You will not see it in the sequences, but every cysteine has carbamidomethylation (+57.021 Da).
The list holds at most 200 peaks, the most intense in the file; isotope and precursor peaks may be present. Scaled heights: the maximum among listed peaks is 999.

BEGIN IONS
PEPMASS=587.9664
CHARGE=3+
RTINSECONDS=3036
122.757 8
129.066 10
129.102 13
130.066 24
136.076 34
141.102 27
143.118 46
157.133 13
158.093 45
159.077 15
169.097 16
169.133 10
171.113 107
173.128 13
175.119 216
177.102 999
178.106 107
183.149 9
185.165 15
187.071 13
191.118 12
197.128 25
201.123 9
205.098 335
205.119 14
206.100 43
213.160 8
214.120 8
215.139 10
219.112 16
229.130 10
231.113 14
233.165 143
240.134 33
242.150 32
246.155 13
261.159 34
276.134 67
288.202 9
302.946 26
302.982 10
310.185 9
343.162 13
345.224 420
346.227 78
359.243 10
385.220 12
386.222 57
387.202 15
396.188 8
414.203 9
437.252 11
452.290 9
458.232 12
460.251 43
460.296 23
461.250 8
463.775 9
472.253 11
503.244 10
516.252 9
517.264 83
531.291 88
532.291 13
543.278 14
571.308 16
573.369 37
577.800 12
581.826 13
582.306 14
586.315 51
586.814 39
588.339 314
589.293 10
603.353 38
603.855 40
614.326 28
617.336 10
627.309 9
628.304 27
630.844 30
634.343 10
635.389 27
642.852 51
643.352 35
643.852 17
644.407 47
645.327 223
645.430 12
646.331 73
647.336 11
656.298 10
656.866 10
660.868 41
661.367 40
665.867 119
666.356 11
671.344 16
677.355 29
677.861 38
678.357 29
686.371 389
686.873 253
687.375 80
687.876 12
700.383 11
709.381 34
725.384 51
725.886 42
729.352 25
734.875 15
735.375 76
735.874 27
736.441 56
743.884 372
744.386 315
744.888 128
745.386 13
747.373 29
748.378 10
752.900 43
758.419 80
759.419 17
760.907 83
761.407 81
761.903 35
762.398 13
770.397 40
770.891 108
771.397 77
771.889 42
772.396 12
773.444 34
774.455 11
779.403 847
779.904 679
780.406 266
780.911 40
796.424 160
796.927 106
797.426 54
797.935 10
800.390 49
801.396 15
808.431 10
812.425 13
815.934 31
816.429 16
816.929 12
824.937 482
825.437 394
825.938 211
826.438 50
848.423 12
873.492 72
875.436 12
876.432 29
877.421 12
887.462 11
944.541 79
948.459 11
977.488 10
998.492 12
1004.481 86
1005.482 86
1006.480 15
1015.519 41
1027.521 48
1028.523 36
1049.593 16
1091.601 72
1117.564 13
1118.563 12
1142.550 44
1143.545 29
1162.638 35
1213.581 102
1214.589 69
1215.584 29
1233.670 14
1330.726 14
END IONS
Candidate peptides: {"GFADSLRQEINADGIR": 0.99}
Modified residues: none
Molecular formula: C74H120N24O26
Calculated mass: 1760.8806 Da
Cleavages seen: 14 of 15
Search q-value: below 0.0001
Source protein: Short-chain type dehydrogenase/reductase (FRAAL6245, Q0RCF7)
Protein positions: 178-193
Observed mass: 1760.877 Da
Residues whose order the peaks leave open: G1-F2
Annotation: y1 175.119 | y2 288.202 | y3 345.224 | y4 460.251 | y5 531.291 | y6 645.327 | y7 758.419 | y8 887.462 | y9 1015.519 | y10(2+) 586.315 | y11(2+) 642.852 | y12(2+) 686.371 | y13(2+) 743.884 | y14(2+) 779.403 | b2 205.098 | b3 276.134 | b7 747.373 | b8 875.436 | b9 1004.481 | b10 1117.564 | y1-NH3 158.093 | y6-NH3 628.304 | y9-NH3 998.492 | y10-NH3(2+) 577.800 | y11-NH3(2+) 634.343 | y12-NH3(2+) 677.861 | y13-H2O(2+) 734.875 | y13-NH3(2+) 735.375 | y14-H2O(2+) 770.397 | y14-NH3(2+) 770.891 | a2 177.102 | AD-CO internal 159.077 | SL-CO internal 173.128 | AD internal 187.071 | FA-CO internal 191.118 | SL internal 201.123 | FA internal 219.112 | DSLR internal 472.253 | a2 13C 178.106 | b2 13C 206.100 | y3 13C 346.227 | y4 13C 461.250 | y5 13C 532.291 | y10(2+) 13C 586.814 | y11(2+) 13C 643.352 | y11(2+) 13C2 643.852 | y6 13C 646.331 | y6 13C2 647.336 | y12-NH3(2+) 13C 678.357 | y12(2+) 13C 686.873 | y12(2+) 13C2 687.375 | y12(2+) 13C3 687.876 | y13-NH3(2+) 13C 735.874 | y13(2+) 13C 744.386 | y13(2+) 13C2 744.888 | y13(2+) 13C3 745.386 | b7 13C 748.378 | y7 13C 759.419 | y14-NH3(2+) 13C 771.397 | y14(2+) 13C 779.904 | y14(2+) 13C2 780.406 | y14(2+) 13C3 780.911 | b9 13C 1005.482 | b9 13C2 1006.480 | b10 13C 1118.563
Likely co-fragmented peptide: IGAAEDRYLEALTIAR [z=3] - b2 171.113 | b3 242.150 | y2 246.155 | y3 359.243 | y5 573.369 | y6 644.407 | y9 1049.593

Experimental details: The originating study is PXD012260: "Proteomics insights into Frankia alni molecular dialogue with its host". Species of origin: Frankia alni ACN14a. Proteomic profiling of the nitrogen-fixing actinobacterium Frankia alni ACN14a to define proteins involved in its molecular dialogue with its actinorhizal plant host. Digested with trypsin. Mass spectrometer: Q Exactive.